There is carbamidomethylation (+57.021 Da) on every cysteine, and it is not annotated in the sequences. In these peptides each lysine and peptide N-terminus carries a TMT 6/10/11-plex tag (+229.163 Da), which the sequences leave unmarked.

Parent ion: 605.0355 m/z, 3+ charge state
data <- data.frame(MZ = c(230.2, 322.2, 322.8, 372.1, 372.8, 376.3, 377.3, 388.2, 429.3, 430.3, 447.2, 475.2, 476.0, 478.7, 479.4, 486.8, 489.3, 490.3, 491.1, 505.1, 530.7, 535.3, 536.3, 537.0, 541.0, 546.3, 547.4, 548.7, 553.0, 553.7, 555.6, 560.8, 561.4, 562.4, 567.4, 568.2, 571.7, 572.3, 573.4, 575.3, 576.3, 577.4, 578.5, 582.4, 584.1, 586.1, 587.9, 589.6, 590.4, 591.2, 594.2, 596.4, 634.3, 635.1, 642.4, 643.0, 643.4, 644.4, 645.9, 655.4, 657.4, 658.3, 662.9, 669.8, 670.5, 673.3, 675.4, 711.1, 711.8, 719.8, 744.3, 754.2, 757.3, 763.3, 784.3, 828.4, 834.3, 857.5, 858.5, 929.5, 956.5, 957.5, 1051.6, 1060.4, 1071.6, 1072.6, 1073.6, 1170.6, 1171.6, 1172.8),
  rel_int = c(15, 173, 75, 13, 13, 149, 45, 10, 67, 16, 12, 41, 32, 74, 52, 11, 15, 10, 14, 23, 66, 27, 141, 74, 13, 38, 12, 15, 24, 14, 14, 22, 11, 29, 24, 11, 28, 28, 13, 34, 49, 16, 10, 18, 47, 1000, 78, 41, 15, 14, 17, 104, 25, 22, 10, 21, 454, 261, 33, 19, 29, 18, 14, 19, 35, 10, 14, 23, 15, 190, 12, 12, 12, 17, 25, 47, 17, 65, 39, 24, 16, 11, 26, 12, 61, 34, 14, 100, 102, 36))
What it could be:
1. SIAGEGLVDVPAVK, probability 0.99
Mods: only the fixed ones
Formula: C76[13C]8H143N17[15N]2O24
Theoretical neutral mass: 1812.0762 Da
Matched intensity: 50%
Backbone bonds with an ion: 5 of 13
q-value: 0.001
Protein match: 2-dehydro-3-deoxygluconokinase (kdgK, P37647)
Protein positions: 237-250
Protein's organism: Escherichia coli
Peptide ends: one end was not made by the enzyme
Order taken from the database: S1-G6, L7-D9, A12-V13
Fragment assignments:
586.1 → b10^2+
643.4 → y4
719.8 → b13^2+
322.2 → y4^2+
376.3 → y1
536.3 → b9^2+
1170.6 → b10
1071.6 → b9
377.3 → y1 isotope
546.3 → y3
1072.6 → b9 isotope
535.3 → y8^2+
547.4 → y3 isotope

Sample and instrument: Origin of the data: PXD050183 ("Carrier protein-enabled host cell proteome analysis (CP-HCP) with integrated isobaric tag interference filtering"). The sample material stems from Escherichia coli. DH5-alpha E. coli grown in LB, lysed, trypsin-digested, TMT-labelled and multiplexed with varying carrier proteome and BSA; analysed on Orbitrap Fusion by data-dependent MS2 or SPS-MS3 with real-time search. Sample details: strain: DH5-alpha; material: cell lysate digest; medium: LB broth. For digestion, trypsin was used. Setup: Orbitrap Fusion, CID. Fragment m/z values are accurate only to about 0.5.